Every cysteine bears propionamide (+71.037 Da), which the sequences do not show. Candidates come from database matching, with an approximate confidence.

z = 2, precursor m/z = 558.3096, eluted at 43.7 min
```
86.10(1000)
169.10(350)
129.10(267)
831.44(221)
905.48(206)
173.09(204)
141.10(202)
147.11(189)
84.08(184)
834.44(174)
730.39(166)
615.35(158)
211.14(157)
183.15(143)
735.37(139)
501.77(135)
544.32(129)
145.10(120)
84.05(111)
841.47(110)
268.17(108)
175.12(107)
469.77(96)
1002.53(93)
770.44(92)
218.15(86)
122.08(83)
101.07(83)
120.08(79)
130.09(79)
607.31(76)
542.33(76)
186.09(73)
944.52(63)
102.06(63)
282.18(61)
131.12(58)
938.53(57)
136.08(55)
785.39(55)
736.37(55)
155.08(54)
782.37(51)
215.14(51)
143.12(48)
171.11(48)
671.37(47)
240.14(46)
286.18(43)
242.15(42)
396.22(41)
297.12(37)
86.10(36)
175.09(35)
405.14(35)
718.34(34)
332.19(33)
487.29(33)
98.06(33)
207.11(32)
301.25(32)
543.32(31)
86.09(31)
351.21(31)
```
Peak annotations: 86.10 is imm(L/I), 129.10 is y1-H2O, 905.48 is y8, 147.11 is y1, 84.08 is imm(K-NH3), 834.44 is y7, 211.14 is b2, 183.15 is a2, 735.37 is y6, 501.77 is y9++, 84.05 is imm(E-H2O), 841.47 is y8-CH4SO, 268.17 is internal PAV, 469.77 is y9-CH4SO++, 1002.53 is y9, 770.44 is y7-CH4SO, 218.15 is y2, 101.07 is imm(Q), 130.09 is y1-NH3, 607.31 is y5, 102.06 is imm(E), 282.18 is b3, 938.53 is y9-CH4SO, 785.39 is b7, 671.37 is y6-CH4SO, 396.22 is internal PAVQ, 405.14 is internal QEM[+15.9949], 718.34 is y6-NH3
Best hit: IPAVQEM[+15.9949]LAK
Chance of being right: 99%
PTMs: oxidation on M7
Error: -0.9 ppm
Explained intensity: 57%
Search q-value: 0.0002
Protein: Heat shock protein 70 (PANT1444_LOCUS20574, A0A7S0NFU7)

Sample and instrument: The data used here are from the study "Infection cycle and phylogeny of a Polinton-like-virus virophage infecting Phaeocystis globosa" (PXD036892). Experimental condition: method: Q Exactive HF. The protease used was trypsin. Fragmentation was carried out by HCD.